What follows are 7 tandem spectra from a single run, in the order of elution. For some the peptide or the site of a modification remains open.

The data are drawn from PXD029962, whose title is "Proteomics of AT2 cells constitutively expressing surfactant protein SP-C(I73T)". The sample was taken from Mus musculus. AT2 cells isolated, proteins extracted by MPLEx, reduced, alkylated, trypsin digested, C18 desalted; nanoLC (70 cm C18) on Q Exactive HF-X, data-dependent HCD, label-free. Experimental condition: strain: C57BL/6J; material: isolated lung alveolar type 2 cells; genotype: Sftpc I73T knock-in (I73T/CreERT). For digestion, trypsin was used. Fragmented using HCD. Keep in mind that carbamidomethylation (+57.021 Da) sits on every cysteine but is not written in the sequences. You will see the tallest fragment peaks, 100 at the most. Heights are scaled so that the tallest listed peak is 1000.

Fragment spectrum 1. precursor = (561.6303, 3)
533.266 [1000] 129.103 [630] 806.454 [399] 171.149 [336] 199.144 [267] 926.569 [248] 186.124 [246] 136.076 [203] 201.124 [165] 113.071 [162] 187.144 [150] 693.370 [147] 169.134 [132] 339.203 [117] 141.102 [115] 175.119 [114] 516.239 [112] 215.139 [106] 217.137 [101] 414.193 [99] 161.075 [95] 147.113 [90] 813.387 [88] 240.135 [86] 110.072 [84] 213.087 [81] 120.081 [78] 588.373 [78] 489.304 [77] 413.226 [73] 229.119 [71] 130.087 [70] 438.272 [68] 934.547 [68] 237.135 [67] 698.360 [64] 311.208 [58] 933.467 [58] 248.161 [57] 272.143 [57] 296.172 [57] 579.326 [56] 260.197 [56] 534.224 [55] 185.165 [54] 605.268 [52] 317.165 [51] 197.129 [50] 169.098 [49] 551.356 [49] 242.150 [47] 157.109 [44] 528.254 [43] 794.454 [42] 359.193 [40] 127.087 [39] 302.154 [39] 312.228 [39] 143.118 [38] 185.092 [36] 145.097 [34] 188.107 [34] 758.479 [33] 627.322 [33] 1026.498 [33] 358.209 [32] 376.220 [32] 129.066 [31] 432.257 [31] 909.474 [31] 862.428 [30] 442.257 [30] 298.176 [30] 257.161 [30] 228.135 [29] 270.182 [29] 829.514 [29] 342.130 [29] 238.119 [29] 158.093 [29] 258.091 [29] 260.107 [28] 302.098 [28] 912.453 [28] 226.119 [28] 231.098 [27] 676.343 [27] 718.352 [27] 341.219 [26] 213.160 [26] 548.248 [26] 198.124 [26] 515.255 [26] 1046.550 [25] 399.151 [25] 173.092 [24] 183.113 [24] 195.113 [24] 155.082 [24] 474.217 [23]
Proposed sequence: VETITLNVDAVDTHR
Reliability: probable
Explained peaks: imm(H) = 110.072; y1-H2O = 157.109; y1-NH3 = 158.093; y1 = 175.119; a2 = 201.124; b2 = 229.119; y3 = 413.226; y4 = 528.254; y5 = 627.322; y6 = 698.360; y7 = 813.387; y8 = 912.453; y9 = 1026.498
Probably mixed in: VVIMGAGKPAAVVLQTK, charge 3, m/z 561.34; its peaks: y1 = 147.113; b2 = 199.144; y2 = 248.161; b3 = 312.228; y3 = 376.220; y4 = 489.304; y5 = 588.373; y7 = 758.479; y8 = 829.514; y9 = 926.569

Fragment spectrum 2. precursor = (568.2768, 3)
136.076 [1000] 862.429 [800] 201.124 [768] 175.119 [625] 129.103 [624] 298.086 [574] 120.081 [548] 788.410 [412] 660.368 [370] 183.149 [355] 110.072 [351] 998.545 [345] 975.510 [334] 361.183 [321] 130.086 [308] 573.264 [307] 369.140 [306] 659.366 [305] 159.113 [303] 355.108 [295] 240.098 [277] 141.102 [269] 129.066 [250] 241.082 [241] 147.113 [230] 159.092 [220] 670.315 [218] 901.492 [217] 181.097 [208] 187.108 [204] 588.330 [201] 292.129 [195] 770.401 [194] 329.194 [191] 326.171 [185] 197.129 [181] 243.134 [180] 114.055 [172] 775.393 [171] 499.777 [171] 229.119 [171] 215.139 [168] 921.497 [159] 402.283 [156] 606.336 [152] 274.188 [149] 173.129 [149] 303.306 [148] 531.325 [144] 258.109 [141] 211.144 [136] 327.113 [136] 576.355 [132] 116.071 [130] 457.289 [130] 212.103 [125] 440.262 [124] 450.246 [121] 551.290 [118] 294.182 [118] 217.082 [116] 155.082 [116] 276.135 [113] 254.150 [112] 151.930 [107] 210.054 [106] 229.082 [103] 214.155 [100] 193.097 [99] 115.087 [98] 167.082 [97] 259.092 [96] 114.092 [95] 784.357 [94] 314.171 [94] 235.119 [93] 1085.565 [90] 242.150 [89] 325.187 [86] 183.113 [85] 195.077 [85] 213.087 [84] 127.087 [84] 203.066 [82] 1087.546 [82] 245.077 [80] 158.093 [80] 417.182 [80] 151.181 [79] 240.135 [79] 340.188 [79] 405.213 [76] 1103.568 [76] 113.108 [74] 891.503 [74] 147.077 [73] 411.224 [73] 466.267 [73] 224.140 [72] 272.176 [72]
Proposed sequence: [Acetyl]-ADLEEQLSDEEKVR
Reliability: confident
Explained peaks: b1 = 114.055; y1-NH3 = 158.093; y1 = 175.119; b2 = 229.082; y2 = 274.188; a3 = 314.171; y3 = 402.283; y4 = 531.325; y5 = 660.368; y6 = 775.393; y7 = 862.429; y8 = 975.510; y9-H2O = 1085.565; y9 = 1103.568

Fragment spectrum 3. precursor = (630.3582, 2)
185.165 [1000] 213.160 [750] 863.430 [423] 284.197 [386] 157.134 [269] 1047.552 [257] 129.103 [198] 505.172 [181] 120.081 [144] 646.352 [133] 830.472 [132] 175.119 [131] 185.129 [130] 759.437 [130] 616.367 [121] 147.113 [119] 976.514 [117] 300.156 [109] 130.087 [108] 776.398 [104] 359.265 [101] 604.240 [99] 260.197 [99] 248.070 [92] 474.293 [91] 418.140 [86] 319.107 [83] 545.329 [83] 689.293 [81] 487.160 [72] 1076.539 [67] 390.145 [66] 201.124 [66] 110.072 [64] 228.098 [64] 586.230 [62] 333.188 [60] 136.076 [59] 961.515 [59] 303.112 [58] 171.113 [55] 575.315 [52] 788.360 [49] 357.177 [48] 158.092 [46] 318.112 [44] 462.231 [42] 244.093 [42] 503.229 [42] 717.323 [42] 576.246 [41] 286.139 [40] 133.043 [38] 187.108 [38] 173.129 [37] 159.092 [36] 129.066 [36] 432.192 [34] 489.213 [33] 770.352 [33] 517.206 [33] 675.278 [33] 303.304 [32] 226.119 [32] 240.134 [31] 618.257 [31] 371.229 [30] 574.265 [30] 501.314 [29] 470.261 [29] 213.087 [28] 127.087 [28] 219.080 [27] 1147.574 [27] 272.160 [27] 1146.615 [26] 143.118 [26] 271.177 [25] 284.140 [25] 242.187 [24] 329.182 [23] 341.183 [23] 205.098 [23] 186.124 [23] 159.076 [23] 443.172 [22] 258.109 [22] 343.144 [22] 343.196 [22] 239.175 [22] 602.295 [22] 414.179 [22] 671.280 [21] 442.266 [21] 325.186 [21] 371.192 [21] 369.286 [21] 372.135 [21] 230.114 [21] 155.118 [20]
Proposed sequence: IVAISCAADVLK
Reliability: confident
Explained peaks: y1-H2O = 129.103; y1-NH3 = 130.087; imm(C(cam)) = 133.043; int. VA-CO = 143.118; y1 = 147.113; int. VA = 171.113; int. IS-CO = 173.129; a2 = 185.165; int. IS = 201.124; b2 = 213.160; y2-H2O = 242.187; int. SC = 248.070; int. AAD = 258.109; y2 = 260.197; int. AIS = 272.160; b3 = 284.197; int. ADV = 286.139; int. CAA = 303.112; int. SCA = 319.107; int. AADV = 357.177; y3 = 359.265; int. VAIS = 371.229; int. SCAA = 390.145; int. CAAD = 418.140; int. AISC = 432.192; y4 = 474.293; y5 = 545.329; y6 = 616.367; y7 = 776.398; y8 = 863.430; y9 = 976.514; y10 = 1047.552; y11 = 1146.615
Probably mixed in: LADMALALESAR, charge 2, m/z 630.84; its peaks: y1 = 175.119; b2 = 185.129; b3 = 300.156; y3 = 333.188; y4 = 462.231; y5 = 575.315; y6 = 646.352; y7 = 759.437; y8 = 830.472; y9 = 961.515; y10 = 1076.539; y11 = 1147.574

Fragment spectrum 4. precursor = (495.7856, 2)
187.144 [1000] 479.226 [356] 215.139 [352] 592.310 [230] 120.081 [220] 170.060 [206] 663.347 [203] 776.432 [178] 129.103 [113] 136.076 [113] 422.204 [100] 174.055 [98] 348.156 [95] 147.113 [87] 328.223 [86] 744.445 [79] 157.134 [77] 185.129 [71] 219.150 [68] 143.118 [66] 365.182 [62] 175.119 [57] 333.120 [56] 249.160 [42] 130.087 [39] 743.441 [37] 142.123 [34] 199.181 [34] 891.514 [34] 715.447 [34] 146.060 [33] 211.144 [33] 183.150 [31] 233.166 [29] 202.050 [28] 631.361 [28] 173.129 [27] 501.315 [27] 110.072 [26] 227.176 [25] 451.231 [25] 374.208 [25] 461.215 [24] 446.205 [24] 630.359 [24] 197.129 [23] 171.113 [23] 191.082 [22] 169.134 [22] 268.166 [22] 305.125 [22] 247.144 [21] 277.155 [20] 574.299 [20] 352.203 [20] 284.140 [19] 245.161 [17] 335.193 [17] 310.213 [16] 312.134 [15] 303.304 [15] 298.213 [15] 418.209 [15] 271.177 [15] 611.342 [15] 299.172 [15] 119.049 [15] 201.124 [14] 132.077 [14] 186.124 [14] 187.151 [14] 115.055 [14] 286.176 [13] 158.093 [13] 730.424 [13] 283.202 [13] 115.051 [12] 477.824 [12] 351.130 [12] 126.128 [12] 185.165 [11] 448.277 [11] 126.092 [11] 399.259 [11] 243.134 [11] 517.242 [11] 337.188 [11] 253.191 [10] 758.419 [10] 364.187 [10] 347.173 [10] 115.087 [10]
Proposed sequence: TLLNSTVSR
Reliability: likely
Explained peaks: y1-NH3 = 158.093; y1 = 175.119; a2 = 187.144; b2-H2O = 197.129; b2 = 215.139; b3-H2O = 310.213; b3 = 328.223; y6 = 663.347; y7-H2O = 758.419; y7 = 776.432

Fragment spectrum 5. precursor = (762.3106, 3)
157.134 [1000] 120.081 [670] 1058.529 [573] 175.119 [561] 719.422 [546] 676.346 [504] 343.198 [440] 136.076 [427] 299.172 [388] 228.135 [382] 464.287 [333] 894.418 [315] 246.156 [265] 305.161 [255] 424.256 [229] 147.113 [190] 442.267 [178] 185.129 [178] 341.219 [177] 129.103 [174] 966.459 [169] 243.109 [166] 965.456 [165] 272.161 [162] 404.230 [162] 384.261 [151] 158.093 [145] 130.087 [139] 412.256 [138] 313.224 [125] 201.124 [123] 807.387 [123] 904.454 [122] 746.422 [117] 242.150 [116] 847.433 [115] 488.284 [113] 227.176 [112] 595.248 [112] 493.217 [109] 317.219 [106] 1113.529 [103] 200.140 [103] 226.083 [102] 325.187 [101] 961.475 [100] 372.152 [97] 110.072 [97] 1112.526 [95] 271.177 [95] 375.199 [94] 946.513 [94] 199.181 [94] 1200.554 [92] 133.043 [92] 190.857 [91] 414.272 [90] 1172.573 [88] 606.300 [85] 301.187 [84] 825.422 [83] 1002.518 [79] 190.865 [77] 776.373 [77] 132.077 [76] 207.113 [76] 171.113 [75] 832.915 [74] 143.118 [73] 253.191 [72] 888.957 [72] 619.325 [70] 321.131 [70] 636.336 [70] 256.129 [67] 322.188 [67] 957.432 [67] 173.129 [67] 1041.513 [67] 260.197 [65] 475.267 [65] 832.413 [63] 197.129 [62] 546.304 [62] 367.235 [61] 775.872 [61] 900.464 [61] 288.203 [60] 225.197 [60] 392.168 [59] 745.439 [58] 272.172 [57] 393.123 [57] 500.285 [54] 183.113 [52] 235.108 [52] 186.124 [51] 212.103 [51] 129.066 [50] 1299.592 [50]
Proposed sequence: NQESCGSCYSFASMGMLEAR
Reliability: confident
Explained peaks: imm(F) = 120.081; imm(C(cam)) = 133.043; imm(Y) = 136.076; y1-NH3 = 158.093; y1 = 175.119; b2-NH3 = 226.083; b2 = 243.109; y2 = 246.156; b3 = 372.152; y3 = 375.199; y4 = 488.284; y5 = 619.325; y6 = 676.346; y7 = 807.387; y8 = 894.418; y9 = 965.456; y9 iso1 = 966.459; y10 = 1112.526; y10 iso1 = 1113.529

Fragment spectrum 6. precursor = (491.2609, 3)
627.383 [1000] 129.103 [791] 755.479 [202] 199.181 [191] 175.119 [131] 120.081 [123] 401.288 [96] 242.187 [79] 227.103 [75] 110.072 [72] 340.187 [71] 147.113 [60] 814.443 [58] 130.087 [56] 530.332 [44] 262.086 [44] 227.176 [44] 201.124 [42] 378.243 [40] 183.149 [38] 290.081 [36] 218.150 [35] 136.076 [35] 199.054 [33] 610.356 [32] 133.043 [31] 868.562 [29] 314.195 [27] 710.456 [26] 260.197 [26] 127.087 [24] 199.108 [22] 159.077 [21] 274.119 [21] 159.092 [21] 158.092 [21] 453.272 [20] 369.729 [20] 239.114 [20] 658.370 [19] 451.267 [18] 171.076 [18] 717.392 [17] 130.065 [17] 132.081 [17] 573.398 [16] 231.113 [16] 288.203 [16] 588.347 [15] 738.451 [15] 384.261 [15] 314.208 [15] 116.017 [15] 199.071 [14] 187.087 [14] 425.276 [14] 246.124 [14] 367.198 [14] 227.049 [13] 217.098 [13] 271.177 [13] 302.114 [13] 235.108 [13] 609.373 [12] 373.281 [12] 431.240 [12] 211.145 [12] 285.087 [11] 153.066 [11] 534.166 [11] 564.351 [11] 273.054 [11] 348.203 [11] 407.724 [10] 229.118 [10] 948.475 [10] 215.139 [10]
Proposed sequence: CEFDPLHTVLLK
Reliability: probable
Explained peaks: imm(H) = 110.072; imm(F) = 120.081; y1-H2O = 129.103; y1-NH3 = 130.087; a1 = 133.043; y1 = 147.113; y2-H2O = 242.187; y2 = 260.197; a2 = 262.086; b2 = 290.081; y3 = 373.281; b4-H2O = 534.166; y5 = 573.398; y6 = 710.456

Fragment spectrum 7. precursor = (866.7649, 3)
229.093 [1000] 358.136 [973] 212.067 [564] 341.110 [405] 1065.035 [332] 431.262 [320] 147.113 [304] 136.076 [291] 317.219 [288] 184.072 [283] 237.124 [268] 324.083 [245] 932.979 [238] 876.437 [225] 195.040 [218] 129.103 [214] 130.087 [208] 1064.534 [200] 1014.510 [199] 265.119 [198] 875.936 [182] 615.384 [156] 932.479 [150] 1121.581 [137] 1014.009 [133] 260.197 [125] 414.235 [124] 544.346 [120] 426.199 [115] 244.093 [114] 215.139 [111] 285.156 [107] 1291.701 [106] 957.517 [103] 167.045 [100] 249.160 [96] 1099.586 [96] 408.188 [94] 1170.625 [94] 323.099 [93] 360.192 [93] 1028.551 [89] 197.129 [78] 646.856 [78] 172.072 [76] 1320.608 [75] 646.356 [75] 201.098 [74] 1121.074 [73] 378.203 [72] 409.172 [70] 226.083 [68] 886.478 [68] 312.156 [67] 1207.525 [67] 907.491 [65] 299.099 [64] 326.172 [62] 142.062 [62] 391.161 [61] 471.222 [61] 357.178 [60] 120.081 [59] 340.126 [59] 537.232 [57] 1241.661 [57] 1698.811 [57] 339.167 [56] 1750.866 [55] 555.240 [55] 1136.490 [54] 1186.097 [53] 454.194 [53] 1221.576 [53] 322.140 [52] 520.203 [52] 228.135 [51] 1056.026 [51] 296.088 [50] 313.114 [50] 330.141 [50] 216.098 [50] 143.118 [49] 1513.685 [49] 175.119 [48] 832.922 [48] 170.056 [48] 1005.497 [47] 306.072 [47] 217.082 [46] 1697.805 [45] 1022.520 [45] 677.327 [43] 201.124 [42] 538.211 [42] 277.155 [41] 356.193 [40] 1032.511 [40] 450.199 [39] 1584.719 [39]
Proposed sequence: NNEITYLSEQDLRDYEALNGLK
Reliability: confident
Explained peaks: y1-H2O = 129.103; y1-NH3 = 130.087; imm(Y) = 136.076; y1 = 147.113; int. NG = 172.072; int. IT-H2O = 197.129; a2 = 201.098; int. LS = 201.124; b2-NH3 = 212.067; int. IT = 215.139; int. NE-CO = 216.098; int. SE = 217.082; int. NE-H2O = 226.083; int. LN = 228.135; b2 = 229.093; int. TY-CO = 237.124; int. NE = 244.093; int. YL-CO = 249.160; y2 = 260.197; int. TY = 265.119; int. YL = 277.155; int. LNG = 285.156; y3 = 317.219; a3 = 330.141; int. NEI-H2O = 339.167; b3-H2O = 340.126; b3-NH3 = 341.110; int. ALNG = 356.193; int. NEI = 357.178; b3 = 358.136; int. ITY-H2O = 360.192; int. ITY = 378.203; y4-NH3 = 414.235; y4 = 431.262; b4-NH3 = 454.194; b4 = 471.222; y5 = 544.346; b5-NH3 = 555.240; y6 = 615.384; y11 2+ = 646.356; y11 2+ iso1 = 646.856; y15 2+ = 875.936; y15 2+ iso1 = 876.437; y8 = 907.491; y16 2+ = 932.479; y16 2+ iso1 = 932.979; y9-NH3 = 1005.497; y17 2+ = 1014.009; y17 2+ iso1 = 1014.510; y9 = 1022.520; y18-NH3 2+ = 1056.026; y18 2+ = 1064.534; y18 2+ iso1 = 1065.035; y19 2+ = 1121.074; y19 2+ iso1 = 1121.581; y11 = 1291.701; y15 = 1750.866